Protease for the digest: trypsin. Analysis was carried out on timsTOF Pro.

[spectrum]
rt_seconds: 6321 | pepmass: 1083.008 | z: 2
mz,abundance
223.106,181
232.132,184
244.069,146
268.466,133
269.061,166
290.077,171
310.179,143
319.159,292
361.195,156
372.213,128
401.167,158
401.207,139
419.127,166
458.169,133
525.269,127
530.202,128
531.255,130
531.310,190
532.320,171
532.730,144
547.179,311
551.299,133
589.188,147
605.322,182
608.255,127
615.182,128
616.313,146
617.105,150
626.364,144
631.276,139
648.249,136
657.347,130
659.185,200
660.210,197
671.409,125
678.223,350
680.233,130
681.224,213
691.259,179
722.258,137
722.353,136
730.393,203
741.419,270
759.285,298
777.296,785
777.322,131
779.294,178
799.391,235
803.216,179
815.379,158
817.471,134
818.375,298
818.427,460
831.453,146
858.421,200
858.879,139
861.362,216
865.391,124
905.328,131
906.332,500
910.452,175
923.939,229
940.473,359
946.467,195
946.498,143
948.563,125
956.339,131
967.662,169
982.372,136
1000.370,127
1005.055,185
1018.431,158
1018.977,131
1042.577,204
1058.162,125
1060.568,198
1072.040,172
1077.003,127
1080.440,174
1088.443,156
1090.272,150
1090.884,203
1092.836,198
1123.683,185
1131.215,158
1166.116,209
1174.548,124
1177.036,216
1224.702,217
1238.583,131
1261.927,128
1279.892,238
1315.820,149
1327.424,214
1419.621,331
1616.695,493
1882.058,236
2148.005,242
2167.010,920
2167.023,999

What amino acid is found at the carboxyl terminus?
Valine [V].

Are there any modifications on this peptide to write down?
Yes, the peptide bears carbamidomethylation on C2.

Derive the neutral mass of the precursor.
Mass (neutral) 2164.001 Da, computed as (m/z − 1.00728) × 2.

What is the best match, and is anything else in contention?
EC[Carbamidomethyl]EQMVESLLQASEIVSNV
Estimated confidence: confident

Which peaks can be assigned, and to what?
232.132 -> y2+; 290.077 -> b2+; 319.159 -> y3+; 401.207 -> y4-NH3+; 419.127 -> b3+; 531.310 -> y5+; 547.179 -> b4+; 660.210 -> b5-H2O+; 678.223 -> b5+; 759.285 -> b6-H2O+; 777.296 -> b6+; 818.427 -> y8+; 906.332 -> b7+; 946.498 -> y9+; 1088.443 -> b9-H2O+; 1616.695 -> b14-H2O+

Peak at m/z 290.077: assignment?
m/z: 290.077 | Ion: b2+ | Description: the first 2 residues (EC), charge 1+

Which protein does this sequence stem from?
Vacuolar protein sorting-associated protein 1 (vps1, Q9URZ5), residues 660 to 678.